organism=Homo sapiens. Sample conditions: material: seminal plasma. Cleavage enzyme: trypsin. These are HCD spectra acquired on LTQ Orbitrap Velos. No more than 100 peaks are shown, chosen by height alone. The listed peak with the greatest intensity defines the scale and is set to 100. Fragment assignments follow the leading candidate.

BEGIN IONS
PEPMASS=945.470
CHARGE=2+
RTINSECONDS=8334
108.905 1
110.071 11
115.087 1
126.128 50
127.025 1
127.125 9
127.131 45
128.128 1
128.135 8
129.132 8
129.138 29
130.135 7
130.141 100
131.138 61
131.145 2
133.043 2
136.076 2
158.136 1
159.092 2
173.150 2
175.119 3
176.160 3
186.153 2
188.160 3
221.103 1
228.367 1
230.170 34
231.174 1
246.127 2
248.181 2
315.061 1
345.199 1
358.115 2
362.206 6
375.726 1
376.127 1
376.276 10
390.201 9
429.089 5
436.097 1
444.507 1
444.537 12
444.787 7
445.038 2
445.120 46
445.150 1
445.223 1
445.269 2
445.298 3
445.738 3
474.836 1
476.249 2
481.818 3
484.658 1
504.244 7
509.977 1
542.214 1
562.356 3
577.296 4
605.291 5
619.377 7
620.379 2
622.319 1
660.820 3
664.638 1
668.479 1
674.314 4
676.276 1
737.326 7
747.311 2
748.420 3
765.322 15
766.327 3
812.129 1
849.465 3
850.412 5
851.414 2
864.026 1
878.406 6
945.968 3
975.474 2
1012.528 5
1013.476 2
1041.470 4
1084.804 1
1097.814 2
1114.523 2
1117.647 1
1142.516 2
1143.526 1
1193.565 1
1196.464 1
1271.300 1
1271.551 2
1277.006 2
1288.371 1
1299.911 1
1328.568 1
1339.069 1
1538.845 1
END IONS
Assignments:
376.276	y1 +K[+229.1629]
562.356	y2 +W
619.377	y3 +G
748.420	y4 +E
849.465	y5 +T
1012.528	y6 +Y
390.201	b1 +[+229.1629]-C[+57.0215]
504.244	b2 +N
605.291	b3 +T
765.322	b4 +C[+57.0215]
878.406	b5 +I
1041.470	b6 +Y
1142.516	b7 +T
1271.551	b8 +E
747.311	b4-18
362.206	a1
476.249	a2
577.296	a3
737.326	a4
850.412	a5
1013.476	a6
1114.523	a7
376.127	internal NTC[+57.0215]
133.043	imm C(cam)
136.076	imm Y
159.092	imm W
230.170	cleaved tag
126.128	reporter
127.125	reporter
127.131	reporter
128.128	reporter
128.135	reporter
129.132	reporter
129.138	reporter
130.135	reporter
130.141	reporter
131.138	reporter
131.145	reporter
231.174	cleaved tag 13C
620.379	y3 13C
766.327	b4 13C
851.414	a5 13C
1143.526	b7 13C
First choice: [+229.1629]-C[+57.0215]NTC[+57.0215]IYTEGWK[+229.1629] [near certain, 99%]
Chemical formula: C77[13C]8H130N18[15N]2O24S2 | Calculated mass: 1888.9217 Da | Share of listed intensity explained: 74% | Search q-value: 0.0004 | Measured neutral mass: 1888.925 Da